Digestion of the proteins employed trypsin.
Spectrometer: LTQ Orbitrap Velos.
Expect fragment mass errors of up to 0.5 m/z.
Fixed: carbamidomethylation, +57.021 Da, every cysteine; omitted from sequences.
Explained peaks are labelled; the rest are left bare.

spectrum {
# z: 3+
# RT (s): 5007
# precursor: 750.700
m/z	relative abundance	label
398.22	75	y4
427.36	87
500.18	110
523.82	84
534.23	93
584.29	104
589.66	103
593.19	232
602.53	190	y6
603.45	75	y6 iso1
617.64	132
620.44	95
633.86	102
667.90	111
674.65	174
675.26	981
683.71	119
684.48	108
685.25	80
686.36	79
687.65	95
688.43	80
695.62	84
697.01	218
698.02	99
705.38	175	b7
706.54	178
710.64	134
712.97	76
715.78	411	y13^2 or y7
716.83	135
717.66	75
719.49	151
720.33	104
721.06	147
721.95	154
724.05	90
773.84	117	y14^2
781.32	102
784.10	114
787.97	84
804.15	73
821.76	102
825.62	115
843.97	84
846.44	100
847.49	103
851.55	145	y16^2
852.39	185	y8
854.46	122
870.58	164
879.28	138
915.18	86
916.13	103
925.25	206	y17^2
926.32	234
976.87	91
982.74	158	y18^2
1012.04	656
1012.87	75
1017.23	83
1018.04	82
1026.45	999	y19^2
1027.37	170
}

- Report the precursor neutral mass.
  It comes to 2249.078 Da, via (m/z − 1.00728) × 3.

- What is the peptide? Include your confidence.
  AQSDFGVDTKSDFHLFGPPGK (99%)

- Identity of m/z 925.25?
  The identity of the m/z 925.25 peak is y17^2: the last 17 residues (FGVDTKSDFHLFGPPGK), charge 2+.

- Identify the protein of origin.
  Ovotransferrin (P02789), residues 289 to 309 (shared; other genes: 2).